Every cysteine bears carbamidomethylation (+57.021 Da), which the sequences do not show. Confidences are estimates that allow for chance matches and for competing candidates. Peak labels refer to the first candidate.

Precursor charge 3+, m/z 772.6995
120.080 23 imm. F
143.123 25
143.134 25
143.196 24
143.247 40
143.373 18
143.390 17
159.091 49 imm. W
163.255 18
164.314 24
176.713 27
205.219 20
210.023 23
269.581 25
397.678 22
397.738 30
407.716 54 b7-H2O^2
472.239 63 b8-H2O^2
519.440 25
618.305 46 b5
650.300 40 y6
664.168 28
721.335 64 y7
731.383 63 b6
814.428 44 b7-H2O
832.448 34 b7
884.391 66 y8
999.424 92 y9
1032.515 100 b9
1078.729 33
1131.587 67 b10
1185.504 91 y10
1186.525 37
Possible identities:
- HYFIGITEAVWDYASGTEEK, probable, 90%
Calculated mass: 2315.0746 Da
Intensity explained: 66%
Backbone bonds with an ion: 9 of 19
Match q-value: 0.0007
Order taken from the database: H1-G5, E8-A9, S15-K20

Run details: The enzyme used for digestion was trypsin. Measured on Orbitrap Fusion (HCD).